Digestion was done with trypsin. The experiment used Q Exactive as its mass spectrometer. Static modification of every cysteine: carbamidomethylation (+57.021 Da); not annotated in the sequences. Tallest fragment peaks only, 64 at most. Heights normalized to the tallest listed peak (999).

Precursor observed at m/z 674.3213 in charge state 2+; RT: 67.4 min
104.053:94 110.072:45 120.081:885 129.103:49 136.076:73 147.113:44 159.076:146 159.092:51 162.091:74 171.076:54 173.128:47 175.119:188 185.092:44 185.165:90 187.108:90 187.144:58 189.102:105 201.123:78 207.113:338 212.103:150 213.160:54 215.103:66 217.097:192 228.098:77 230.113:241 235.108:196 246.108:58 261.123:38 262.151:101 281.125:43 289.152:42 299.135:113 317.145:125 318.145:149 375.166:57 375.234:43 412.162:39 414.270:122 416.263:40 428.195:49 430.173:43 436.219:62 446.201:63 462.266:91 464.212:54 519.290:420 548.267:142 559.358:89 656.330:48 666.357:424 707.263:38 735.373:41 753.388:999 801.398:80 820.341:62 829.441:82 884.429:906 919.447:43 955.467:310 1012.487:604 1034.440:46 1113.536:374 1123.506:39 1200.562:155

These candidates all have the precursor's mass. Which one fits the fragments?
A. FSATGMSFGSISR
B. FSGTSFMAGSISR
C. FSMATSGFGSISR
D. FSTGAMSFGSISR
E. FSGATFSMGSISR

Best fit: D
b and y ion matches: 12 for A, 9 for B, 9 for C, 14 for D and 10 for E.

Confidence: 0.99
Assignments: {"104.053": "M immonium", "120.081": "F immonium", "159.076": "TG internal", "173.128": "SI-CO internal", "175.119": "y1", "201.123": "SI internal", "207.113": "a2", "212.103": "TGA-H2O internal", "217.097": "b2-H2O", "228.098": "STG-H2O internal", "230.113": "TGA internal", "235.108": "b2", "246.108": "STG internal", "262.151": "y2", "317.145": "STGA internal", "318.145": "b3-H2O", "375.166": "b4-H2O", "375.234": "y3", "436.219": "a5", "446.201": "b5-H2O", "462.266": "y4", "464.212": "b5", "519.290": "y5", "548.267": "y11-H2O²⁺", "666.357": "y6", "735.373": "y7-H2O", "753.388": "y7", "884.429": "y8", "955.467": "y9", "1012.487": "y10", "1113.536": "y11", "1200.562": "y12"}